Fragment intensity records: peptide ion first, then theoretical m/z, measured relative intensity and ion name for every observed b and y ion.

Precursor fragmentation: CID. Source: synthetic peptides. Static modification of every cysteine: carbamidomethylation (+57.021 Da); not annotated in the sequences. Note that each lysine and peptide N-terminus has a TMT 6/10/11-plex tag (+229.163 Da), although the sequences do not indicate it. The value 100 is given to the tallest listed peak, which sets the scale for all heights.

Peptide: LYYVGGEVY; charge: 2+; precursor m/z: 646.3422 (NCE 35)
m/z 281.150 (I=13) "y2"
m/z 343.254 (I=9) "b1"
m/z 506.318 (I=91) "b2"
m/z 524.235 (I=9) "y5"
m/z 623.304 (I=17) "y6"
m/z 669.381 (I=17) "b3"
m/z 768.449 (I=26) "b4"
m/z 825.471 (I=4) "b5"
m/z 882.492 (I=4) "b6"
m/z 1011.535 (I=100) "b7"
m/z 1110.603 (I=17) "b8"

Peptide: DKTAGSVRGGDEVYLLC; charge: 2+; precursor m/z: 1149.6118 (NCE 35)
m/z 345.197 (I=3) "b1"
m/z 637.385 (I=4) "b8 2+"
m/z 694.407 (I=4) "b10 2+"
m/z 702.455 (I=7) "b2"
m/z 751.920 (I=65) "b11 2+"
m/z 796.391 (I=2) "y6"
m/z 798.888 (I=2) "y15 2+"
m/z 803.503 (I=4) "b3"
m/z 816.441 (I=21) "b12 2+"
m/z 865.976 (I=20) "b13 2+"
m/z 874.540 (I=8) "b4"
m/z 931.561 (I=4) "b5"
m/z 947.507 (I=42) "b14 2+"
m/z 968.439 (I=8) "y8"
m/z 977.517 (I=85) "y16 2+"
m/z 1004.049 (I=92) "b15 2+"
m/z 1018.593 (I=4) "b6"
m/z 1025.461 (I=3) "y9"
m/z 1060.591 (I=100) "b16 2+"
m/z 1117.662 (I=15) "b7"
m/z 1181.562 (I=3) "y10"
m/z 1273.763 (I=5) "b8"
m/z 1280.630 (I=2) "y11"
m/z 1330.784 (I=1) "b9"
m/z 1367.662 (I=2) "y12"
m/z 1387.806 (I=1) "b10"
m/z 1424.684 (I=6) "y13"
m/z 1495.721 (I=5) "y14"
m/z 1502.833 (I=12) "b11"
m/z 1596.769 (I=4) "y15"
m/z 1631.875 (I=1) "b12"
m/z 1730.944 (I=2) "b13"
m/z 1894.007 (I=2) "b14"
m/z 1954.026 (I=6) "y16"

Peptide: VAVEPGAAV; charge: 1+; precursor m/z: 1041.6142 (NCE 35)
m/z 329.239 (I=8) "b1"
m/z 400.276 (I=21) "b2"
m/z 414.235 (I=5) "y5"
m/z 499.344 (I=30) "b3"
m/z 628.387 (I=100) "b4"
m/z 725.440 (I=3) "b5"
m/z 782.461 (I=9) "b6"
m/z 853.498 (I=33) "b7"
m/z 924.535 (I=36) "b8"

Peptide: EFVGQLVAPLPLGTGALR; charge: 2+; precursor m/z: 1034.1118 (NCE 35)
m/z 359.240 (I=15) "y3"
m/z 416.262 (I=2) "y4"
m/z 506.281 (I=28) "b2"
m/z 517.309 (I=1) "y5"
m/z 574.331 (I=7) "y6"
m/z 605.350 (I=29) "b3"
m/z 662.371 (I=15) "b4"
m/z 687.415 (I=2) "y7"
m/z 784.468 (I=36) "y8"
m/z 790.430 (I=55) "b5"
m/z 897.552 (I=4) "y9"
m/z 903.514 (I=63) "b6"
m/z 994.604 (I=100) "y10"
m/z 1002.582 (I=85) "b7"
m/z 1065.641 (I=93) "y11"
m/z 1073.619 (I=64) "b8"
m/z 1164.710 (I=54) "y12"
m/z 1170.672 (I=3) "b9"
m/z 1277.794 (I=30) "y13"
m/z 1283.756 (I=21) "b10"
m/z 1405.853 (I=8) "y14"
m/z 1462.874 (I=45) "y15"
m/z 1493.893 (I=4) "b12"
m/z 1550.914 (I=1) "b13"
m/z 1561.942 (I=16) "y16"
m/z 1651.962 (I=1) "b14"
m/z 1708.984 (I=14) "b15"
m/z 1780.021 (I=1) "b16"
m/z 1893.105 (I=5) "b17"

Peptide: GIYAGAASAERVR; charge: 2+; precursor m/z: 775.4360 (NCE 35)
m/z 274.187 (I=19) "y2"
m/z 287.192 (I=46) "b1"
m/z 400.276 (I=69) "b2"
m/z 430.288 (I=44) "y3"
m/z 559.331 (I=4) "y4"
m/z 563.339 (I=83) "b3"
m/z 575.802 (I=8) "y11 2+"
m/z 630.368 (I=15) "y5"
m/z 632.344 (I=15) "y12 2+"
m/z 634.376 (I=69) "b4"
m/z 638.846 (I=65) "b11 2+"
m/z 688.380 (I=77) "b12 2+"
m/z 691.398 (I=44) "b5"
m/z 717.400 (I=21) "y6"
m/z 762.435 (I=38) "b6"
m/z 788.437 (I=10) "y7"
m/z 833.472 (I=58) "b7"
m/z 859.474 (I=10) "y8"
m/z 916.496 (I=40) "y9"
m/z 920.504 (I=33) "b8"
m/z 987.533 (I=31) "y10"
m/z 991.541 (I=21) "b9"
m/z 1120.584 (I=100) "b10"
m/z 1150.596 (I=35) "y11"
m/z 1263.680 (I=4) "y12"
m/z 1276.685 (I=21) "b11"
m/z 1375.753 (I=48) "b12"

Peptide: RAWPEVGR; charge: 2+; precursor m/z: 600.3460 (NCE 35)
m/z 175.119 (I=9) "y1"
m/z 230.629 (I=11) "y4 2+"
m/z 232.140 (I=3) "y2"
m/z 279.156 (I=1) "y5 2+"
m/z 331.209 (I=100) "y3"
m/z 370.724 (I=2) "b4 2+"
m/z 386.271 (I=25) "b1"
m/z 435.245 (I=18) "b5 2+"
m/z 457.308 (I=9) "b2"
m/z 460.251 (I=2) "y4"
m/z 484.779 (I=8) "b6 2+"
m/z 513.290 (I=27) "b7 2+"
m/z 557.304 (I=33) "y5"
m/z 643.388 (I=16) "b3"
m/z 740.440 (I=4) "b4"
m/z 743.383 (I=18) "y6"
m/z 814.421 (I=44) "y7"
m/z 869.483 (I=99) "b5"
m/z 968.552 (I=6) "b6"
m/z 1025.573 (I=29) "b7"

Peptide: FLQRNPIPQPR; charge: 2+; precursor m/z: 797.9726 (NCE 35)
m/z 272.172 (I=11) "y2"
m/z 377.239 (I=20) "b1"
m/z 400.230 (I=2) "y3"
m/z 444.766 (I=11) "b5 2+"
m/z 489.286 (I=4) "y8 2+"
m/z 490.323 (I=20) "b2"
m/z 493.293 (I=4) "b6 2+"
m/z 497.283 (I=58) "y4"
m/z 549.835 (I=38) "b7 2+"
m/z 553.315 (I=7) "y9 2+"
m/z 598.361 (I=9) "b8 2+"
m/z 609.857 (I=13) "y10 2+"
m/z 610.367 (I=5) "y5"
m/z 618.381 (I=25) "b3"
m/z 662.390 (I=55) "b9 2+"
m/z 707.420 (I=96) "y6"
m/z 710.917 (I=31) "b10 2+"
m/z 774.482 (I=47) "b4"
m/z 821.463 (I=51) "y7"
m/z 888.525 (I=36) "b5"
m/z 977.564 (I=11) "y8"
m/z 985.578 (I=5) "b6"
m/z 1098.662 (I=100) "b7"
m/z 1105.623 (I=5) "y9"
m/z 1195.715 (I=4) "b8"
m/z 1218.707 (I=7) "y10"
m/z 1323.773 (I=44) "b9"
m/z 1420.826 (I=25) "b10"

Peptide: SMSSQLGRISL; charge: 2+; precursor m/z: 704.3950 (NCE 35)
m/z 219.134 (I=2) "y2"
m/z 273.174 (I=3) "y5 2+"
m/z 317.202 (I=19) "b1"
m/z 329.716 (I=1) "y6 2+"
m/z 332.218 (I=2) "y3"
m/z 448.243 (I=14) "b2"
m/z 488.319 (I=4) "y4"
m/z 535.275 (I=14) "b3"
m/z 538.790 (I=100) "b8 2+"
m/z 545.341 (I=17) "y5"
m/z 546.298 (I=8) "y10 2+"
m/z 595.332 (I=26) "b9 2+"
m/z 622.307 (I=13) "b4"
m/z 638.848 (I=90) "b10 2+"
m/z 658.425 (I=12) "y6"
m/z 750.365 (I=46) "b5"
m/z 786.483 (I=4) "y7"
m/z 863.449 (I=26) "b6"
m/z 873.515 (I=13) "y8"
m/z 920.471 (I=12) "b7"
m/z 960.547 (I=24) "y9"
m/z 1076.572 (I=2) "b8"
m/z 1091.588 (I=18) "y10"